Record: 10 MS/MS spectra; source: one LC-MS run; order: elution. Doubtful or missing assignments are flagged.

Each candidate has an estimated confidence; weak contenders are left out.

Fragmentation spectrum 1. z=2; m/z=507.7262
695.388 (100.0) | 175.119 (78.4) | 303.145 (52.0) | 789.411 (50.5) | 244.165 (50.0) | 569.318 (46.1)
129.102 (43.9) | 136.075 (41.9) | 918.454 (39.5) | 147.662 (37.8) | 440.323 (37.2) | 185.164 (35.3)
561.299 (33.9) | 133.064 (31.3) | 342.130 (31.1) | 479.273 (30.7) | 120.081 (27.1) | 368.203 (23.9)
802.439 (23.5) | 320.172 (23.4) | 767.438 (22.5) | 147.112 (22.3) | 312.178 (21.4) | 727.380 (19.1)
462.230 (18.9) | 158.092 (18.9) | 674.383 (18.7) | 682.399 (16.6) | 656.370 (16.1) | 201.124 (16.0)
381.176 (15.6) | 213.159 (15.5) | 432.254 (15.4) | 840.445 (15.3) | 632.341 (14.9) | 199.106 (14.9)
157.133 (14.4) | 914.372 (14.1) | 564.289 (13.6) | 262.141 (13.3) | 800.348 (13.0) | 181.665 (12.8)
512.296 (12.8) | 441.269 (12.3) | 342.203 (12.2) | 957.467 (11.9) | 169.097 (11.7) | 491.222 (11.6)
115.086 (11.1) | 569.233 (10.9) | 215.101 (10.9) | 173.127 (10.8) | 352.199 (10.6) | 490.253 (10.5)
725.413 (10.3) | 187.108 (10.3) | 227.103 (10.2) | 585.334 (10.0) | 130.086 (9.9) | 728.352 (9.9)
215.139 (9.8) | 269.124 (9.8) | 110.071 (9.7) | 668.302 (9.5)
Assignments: 147.112 -> y1, 262.141 -> y2, 569.233 -> y4, 668.302 -> y5, 914.372 -> y7, 215.101 -> b2, 129.102 -> y1-H2O, 130.086 -> y1-NH3, 187.108 -> a2, 120.081 -> immonium F
Putative IDs: {"VDMVC(+57.02)FDK at M+1": "probable"}

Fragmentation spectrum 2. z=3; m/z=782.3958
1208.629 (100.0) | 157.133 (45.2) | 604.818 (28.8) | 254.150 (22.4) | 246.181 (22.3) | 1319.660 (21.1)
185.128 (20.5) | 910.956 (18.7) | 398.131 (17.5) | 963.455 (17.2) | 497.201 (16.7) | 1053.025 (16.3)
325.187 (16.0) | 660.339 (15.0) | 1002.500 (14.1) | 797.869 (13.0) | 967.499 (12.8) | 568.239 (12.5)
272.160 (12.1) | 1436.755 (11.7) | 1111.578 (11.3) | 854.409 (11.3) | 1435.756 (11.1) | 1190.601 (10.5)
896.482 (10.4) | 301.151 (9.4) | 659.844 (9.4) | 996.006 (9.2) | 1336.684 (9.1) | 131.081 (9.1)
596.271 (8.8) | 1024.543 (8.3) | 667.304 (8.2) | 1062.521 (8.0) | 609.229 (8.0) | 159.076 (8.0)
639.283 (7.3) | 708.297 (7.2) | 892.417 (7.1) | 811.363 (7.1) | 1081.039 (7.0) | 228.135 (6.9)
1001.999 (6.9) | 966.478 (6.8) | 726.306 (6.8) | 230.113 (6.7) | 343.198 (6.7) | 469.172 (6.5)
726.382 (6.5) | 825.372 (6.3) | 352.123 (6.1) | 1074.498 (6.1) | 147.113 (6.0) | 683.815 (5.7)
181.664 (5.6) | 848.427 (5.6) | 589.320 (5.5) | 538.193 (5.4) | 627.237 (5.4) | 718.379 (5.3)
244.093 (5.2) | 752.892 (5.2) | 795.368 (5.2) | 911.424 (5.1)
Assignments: 147.113 -> y1, 246.181 -> y2, 589.320 -> y5, 726.382 -> y6, 896.482 -> y8, 1024.543 -> y10, 1111.578 -> y11, 1208.629 -> y12, 604.818 -> y12++, 1336.684 -> y13, 1435.756 -> y14, 718.379 -> y14++, 966.478 -> y20++, 1001.999 -> y21++, 1081.039 -> y23++, 185.128 -> b2, 272.160 -> b3, 343.198 -> b4, 811.363 -> b10, 1319.660 -> y13-NH3, 659.844 -> y13-H2O++, 660.339 -> y13-NH3++, 254.150 -> b3-H2O, 325.187 -> b4-H2O, 892.417 -> b11-H2O, 157.133 -> a2, 131.081 -> internal SA-CO, 159.076 -> internal SA, 228.135 -> internal VQ, 230.113 -> internal SAA, 244.093 -> internal GDA, 1002.500 -> y21++ 13C, 1436.755 -> y14 13C
Putative IDs: {"ALSAAGN(-17.03)GDAVVQPSGAGIHEVDVK": "likely"}

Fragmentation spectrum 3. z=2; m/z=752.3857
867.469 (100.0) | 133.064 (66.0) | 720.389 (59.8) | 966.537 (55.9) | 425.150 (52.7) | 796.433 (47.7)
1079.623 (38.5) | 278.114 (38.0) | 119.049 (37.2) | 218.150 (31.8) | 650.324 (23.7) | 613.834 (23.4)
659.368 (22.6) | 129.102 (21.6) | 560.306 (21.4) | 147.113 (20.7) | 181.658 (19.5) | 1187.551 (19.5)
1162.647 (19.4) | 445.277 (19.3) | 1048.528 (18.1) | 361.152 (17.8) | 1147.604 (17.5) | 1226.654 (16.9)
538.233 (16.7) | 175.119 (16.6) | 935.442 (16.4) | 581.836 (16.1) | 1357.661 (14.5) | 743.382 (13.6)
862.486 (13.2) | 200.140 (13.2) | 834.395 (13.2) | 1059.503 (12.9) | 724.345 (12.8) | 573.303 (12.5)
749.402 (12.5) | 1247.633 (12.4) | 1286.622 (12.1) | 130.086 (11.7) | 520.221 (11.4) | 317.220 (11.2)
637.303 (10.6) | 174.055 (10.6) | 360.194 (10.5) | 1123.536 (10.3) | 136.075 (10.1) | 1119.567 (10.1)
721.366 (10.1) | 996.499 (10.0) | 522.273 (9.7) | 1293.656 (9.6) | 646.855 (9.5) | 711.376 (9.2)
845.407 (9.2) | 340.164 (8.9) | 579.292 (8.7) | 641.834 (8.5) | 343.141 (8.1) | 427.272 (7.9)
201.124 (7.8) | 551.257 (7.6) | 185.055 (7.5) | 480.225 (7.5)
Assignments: 147.113 -> y1, 218.150 -> y2, 317.220 -> y3, 445.277 -> y4, 560.306 -> y5, 659.368 -> y6, 796.433 -> y7, 867.469 -> y8, 966.537 -> y9, 1079.623 -> y10, 1226.654 -> y11, 613.834 -> y11++, 278.114 -> b2, 425.150 -> b3, 538.233 -> b4, 637.303 -> b5, 845.407 -> b7, 1059.503 -> b9, 1187.551 -> b10, 1286.622 -> b11, 1357.661 -> b12, 129.102 -> y1-H2O, 130.086 -> y1-NH3, 200.140 -> y2-H2O, 201.124 -> y2-NH3, 581.836 -> y11-CH4SO++, 361.152 -> b3-CH4SO, 520.221 -> b4-H2O, 573.303 -> b5-CH4SO, 1293.656 -> b12-CH4SO, 720.389 -> precursor-CH4SO++, 743.382 -> precursor-H2O++, 360.194 -> internal M(+15.99)LV
Putative IDs: {"SW(+3.99)M(+15.99)LVAHVDQVAK": "probable"}

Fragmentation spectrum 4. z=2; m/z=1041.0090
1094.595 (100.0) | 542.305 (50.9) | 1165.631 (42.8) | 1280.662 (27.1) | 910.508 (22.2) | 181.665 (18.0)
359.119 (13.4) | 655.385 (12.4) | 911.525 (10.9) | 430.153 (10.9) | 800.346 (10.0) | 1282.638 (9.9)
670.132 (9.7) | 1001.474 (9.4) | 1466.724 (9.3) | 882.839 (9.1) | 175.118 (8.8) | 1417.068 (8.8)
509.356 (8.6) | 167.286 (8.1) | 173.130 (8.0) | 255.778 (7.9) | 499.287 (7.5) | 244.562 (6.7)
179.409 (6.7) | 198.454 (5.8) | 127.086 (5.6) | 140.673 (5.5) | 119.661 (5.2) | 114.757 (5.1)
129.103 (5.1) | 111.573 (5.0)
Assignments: 175.118 -> y1, 542.305 -> y5, 655.385 -> y6, 910.508 -> y9, 1094.595 -> y11, 1165.631 -> y12, 1280.662 -> y13, 1466.724 -> y14, 800.346 -> b8, 359.119 -> internal AGDD
Putative IDs: {"LAAGDDAWDAPSPSALPAAQR at M+1": "probable"}

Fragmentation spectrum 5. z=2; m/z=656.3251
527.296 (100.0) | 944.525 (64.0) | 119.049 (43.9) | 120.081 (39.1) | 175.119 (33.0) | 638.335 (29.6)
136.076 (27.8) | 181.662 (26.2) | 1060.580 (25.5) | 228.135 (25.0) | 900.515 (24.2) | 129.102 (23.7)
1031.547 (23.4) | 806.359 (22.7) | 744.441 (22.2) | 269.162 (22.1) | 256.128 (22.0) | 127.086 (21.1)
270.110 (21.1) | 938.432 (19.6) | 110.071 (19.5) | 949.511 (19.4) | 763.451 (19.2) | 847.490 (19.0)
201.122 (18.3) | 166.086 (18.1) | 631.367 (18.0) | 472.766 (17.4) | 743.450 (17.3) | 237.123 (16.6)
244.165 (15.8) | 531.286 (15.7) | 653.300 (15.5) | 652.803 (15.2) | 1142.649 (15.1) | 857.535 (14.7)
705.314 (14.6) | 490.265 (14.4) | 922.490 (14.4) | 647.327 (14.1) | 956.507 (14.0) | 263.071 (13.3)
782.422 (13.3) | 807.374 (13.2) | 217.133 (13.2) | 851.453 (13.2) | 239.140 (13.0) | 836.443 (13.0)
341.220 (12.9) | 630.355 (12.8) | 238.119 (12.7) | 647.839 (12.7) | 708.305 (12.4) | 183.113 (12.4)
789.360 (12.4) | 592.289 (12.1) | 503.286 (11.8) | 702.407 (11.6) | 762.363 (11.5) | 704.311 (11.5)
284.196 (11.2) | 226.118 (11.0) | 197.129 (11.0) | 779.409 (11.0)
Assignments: 175.119 -> y1, 503.286 -> y4, 763.451 -> y6, 949.511 -> y8, 263.071 -> b2, 1031.547 -> y9-NH3, 120.081 -> immonium F
Putative IDs: {"M(+15.99)DVDAFLLTNR at M+1": "likely"}

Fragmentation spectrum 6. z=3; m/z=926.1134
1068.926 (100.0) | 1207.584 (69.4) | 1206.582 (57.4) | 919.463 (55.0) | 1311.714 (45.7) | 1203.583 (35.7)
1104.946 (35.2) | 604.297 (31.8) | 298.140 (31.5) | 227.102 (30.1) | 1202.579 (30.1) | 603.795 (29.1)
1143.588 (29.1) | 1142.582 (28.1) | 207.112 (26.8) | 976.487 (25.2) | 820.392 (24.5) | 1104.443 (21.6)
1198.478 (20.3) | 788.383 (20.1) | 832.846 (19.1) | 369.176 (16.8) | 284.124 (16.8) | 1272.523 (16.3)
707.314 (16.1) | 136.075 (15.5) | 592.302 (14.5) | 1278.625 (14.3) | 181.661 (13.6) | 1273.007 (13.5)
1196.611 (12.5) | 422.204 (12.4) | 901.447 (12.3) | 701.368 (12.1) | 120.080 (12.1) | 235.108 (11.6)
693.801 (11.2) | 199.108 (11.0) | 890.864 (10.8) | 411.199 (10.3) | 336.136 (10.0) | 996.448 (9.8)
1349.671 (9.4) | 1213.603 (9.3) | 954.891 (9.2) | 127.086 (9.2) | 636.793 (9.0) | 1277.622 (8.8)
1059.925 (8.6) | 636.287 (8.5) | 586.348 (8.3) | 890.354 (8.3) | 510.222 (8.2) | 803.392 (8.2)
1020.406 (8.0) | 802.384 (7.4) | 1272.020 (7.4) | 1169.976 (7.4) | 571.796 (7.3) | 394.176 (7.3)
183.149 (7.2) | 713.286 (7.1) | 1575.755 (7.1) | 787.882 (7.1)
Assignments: 422.204 -> y3, 996.448 -> y8, 1206.582 -> y10, 603.795 -> y10++, 1277.622 -> y11, 787.882 -> y14++, 707.314 -> b8, 820.392 -> b9, 919.463 -> b10, 976.487 -> b11, 1202.579 -> b13, 1142.582 -> y10-CH4SO, 571.796 -> y10-CH4SO++, 802.384 -> b9-H2O, 901.447 -> b10-H2O, 284.124 -> internal PAD, 298.140 -> internal PEA, 369.176 -> internal PEAA, 604.297 -> y10++ 13C, 1143.588 -> y10-CH4SO 13C, 1203.583 -> b13 13C, 1207.584 -> y10 13C
Putative IDs: {"THGAGPADLVGPEPEAAPLEQM(+15.99)GLGW(+31.99)K": "possible"}

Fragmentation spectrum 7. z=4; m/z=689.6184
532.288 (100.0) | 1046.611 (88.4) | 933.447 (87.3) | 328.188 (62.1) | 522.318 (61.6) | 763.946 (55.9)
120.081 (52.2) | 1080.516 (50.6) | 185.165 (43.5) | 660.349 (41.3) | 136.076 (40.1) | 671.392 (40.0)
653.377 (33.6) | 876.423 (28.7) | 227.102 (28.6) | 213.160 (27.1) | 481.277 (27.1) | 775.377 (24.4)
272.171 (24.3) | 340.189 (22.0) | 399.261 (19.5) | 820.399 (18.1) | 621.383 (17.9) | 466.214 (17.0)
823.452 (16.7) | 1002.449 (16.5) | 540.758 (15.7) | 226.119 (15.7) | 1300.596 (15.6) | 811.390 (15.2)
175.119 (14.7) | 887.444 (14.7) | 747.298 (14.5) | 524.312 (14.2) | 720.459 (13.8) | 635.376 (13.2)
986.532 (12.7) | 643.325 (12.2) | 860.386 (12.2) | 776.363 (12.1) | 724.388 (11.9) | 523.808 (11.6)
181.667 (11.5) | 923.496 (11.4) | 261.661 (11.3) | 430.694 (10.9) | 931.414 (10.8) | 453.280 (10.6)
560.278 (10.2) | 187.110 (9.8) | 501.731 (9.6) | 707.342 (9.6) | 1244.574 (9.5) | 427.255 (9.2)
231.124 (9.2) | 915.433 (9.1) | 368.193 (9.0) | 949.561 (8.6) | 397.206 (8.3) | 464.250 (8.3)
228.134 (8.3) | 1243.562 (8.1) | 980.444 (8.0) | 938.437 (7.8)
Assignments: 175.119 -> y1, 522.318 -> y4, 261.661 -> y4++, 621.383 -> y5, 720.459 -> y6, 949.561 -> y9, 1046.611 -> y10, 523.808 -> y10++, 763.946 -> y15++, 747.298 -> b6, 860.386 -> b7, 931.414 -> b8, 1002.449 -> b9, 368.193 -> internal NPGV, 481.277 -> internal PQIAA, 524.312 -> y10++ 13C
Putative IDs: {"TW(+3.99)DDPQIAALNPGVNLPGTAVVPLHR": "unlikely"}

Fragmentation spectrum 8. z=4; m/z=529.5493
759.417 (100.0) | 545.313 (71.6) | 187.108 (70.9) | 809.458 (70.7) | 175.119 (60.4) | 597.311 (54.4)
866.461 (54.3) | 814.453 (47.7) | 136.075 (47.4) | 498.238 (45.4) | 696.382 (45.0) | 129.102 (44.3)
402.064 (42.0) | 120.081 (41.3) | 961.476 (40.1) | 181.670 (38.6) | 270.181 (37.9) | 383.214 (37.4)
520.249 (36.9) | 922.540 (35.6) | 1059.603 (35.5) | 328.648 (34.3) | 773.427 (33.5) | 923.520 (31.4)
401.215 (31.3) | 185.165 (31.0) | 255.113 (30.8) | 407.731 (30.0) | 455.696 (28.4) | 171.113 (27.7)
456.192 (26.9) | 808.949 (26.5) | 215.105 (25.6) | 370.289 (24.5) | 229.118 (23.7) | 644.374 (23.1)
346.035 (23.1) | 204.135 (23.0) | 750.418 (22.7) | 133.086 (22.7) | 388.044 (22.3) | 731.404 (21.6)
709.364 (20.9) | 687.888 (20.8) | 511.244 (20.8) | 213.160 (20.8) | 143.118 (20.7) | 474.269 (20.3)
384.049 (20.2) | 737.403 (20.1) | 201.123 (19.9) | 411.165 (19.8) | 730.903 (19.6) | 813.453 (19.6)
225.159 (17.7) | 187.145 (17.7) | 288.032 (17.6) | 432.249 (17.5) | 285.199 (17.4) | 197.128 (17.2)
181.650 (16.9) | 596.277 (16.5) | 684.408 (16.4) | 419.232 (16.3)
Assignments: 175.119 -> y1, 383.214 -> y3, 498.238 -> y4, 597.311 -> y5, 696.382 -> y6, 809.458 -> y7, 922.540 -> y8, 1059.603 -> y9, 730.903 -> y13++, 759.417 -> y14++, 808.949 -> y15++, 866.461 -> y16++, 171.113 -> b2, 270.181 -> b3, 750.418 -> y14-H2O++, 143.118 -> a2, 731.404 -> y13++ 13C
Putative IDs: {"LGVLDVGSNTVHLLVVDAHR at M+1": "confident"}

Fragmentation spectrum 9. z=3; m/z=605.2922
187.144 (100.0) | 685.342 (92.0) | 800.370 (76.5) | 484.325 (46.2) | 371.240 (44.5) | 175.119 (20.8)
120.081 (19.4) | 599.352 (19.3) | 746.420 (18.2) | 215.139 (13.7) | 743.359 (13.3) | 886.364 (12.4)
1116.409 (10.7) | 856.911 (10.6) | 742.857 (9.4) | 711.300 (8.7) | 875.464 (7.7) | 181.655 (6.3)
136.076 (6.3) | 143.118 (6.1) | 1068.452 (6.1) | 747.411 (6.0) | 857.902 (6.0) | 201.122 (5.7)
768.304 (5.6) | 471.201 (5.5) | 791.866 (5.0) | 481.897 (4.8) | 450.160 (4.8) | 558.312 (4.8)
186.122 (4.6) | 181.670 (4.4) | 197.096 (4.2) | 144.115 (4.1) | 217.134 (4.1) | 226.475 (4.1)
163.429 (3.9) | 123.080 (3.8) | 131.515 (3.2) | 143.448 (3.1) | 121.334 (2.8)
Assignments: 175.119 -> y1, 371.240 -> y3, 186.122 -> y3++, 484.325 -> y4, 599.352 -> y5, 746.420 -> y6, 875.464 -> y7, 685.342 -> y11++, 742.857 -> y12++, 800.370 -> y13++, 856.911 -> y14++, 215.139 -> b2, 1068.452 -> b9, 187.144 -> a2, 120.081 -> immonium F, 743.359 -> y12++ 13C
Putative IDs: {"TLDDPFVEEFDLPVR with a sodium ion in place of a proton (+21.982 Da) (unlocalised)": "probable"}

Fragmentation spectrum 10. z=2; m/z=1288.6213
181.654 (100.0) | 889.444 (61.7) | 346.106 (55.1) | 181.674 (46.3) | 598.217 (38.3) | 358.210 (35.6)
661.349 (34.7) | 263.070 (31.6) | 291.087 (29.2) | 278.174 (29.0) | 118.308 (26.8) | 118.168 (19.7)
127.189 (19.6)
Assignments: 661.349 -> y6, 889.444 -> y8, 263.070 -> b2, 598.217 -> b5, 346.106 -> b3-H2O, 358.210 -> internal PLF
Putative IDs: {"DM(+15.99)TYAAPLFVTAEFINNNTGEIK at M+1": "possible"}

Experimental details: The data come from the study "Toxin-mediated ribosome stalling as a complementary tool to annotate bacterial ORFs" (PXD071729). Organism(s): Mycobacterium tuberculosis H37Rv. Enzyme used for proteolysis: trypsin. Spectra were acquired on Orbitrap Eclipse.